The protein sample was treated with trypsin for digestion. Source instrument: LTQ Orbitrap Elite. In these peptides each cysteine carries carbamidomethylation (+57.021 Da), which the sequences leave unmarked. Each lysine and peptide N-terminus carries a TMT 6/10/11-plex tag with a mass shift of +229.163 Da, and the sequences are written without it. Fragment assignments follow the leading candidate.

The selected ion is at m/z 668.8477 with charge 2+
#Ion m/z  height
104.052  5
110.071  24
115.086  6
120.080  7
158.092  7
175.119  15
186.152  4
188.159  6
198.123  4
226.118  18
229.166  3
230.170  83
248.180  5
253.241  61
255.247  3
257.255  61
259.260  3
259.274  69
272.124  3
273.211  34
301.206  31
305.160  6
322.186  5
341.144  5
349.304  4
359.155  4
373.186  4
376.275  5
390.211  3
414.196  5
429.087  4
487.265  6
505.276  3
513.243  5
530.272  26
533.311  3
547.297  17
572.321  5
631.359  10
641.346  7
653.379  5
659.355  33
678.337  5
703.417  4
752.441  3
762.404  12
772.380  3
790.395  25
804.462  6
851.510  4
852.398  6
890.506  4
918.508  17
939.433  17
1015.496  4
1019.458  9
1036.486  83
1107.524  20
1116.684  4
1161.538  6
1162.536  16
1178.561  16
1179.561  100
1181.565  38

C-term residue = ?
R (arginine).

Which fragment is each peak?
175.119 = y1 +R; 322.186 = y2 +F; 547.297 = y4 +PQ; 678.337 = y5 +M; 852.398 = y7 +SS; 939.433 = y8 +S; 1036.486 = y9 +P; 301.206 = b1 +A; 572.321 = b4 +PSS; 659.355 = b5 +S; 790.395 = b6 +M; 1015.496 = b8 +PQ; 158.092 = y1-NH3; 305.160 = y2-NH3; 530.272 = y4-NH3; 1019.458 = y9-NH3; 641.346 = b5-H2O; 772.380 = b6-H2O; 273.211 = a1; 631.359 = a5; 762.404 = a6; 272.124 = PSS internal; 359.155 = PSSS internal; 373.186 = PQF internal; 104.052 = imm. M; 120.080 = imm. F; 230.170 = whole tag

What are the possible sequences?
APSSSMPQFR
Confidence: 99%

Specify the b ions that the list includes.
b1, b4, b5, b6 and b8.

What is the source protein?
NAD-dependent protein deacylase (MGAL_10B020196, A0A8B6D7Z2), residues 30 to 39 (not unique: other genes encoding it, 1).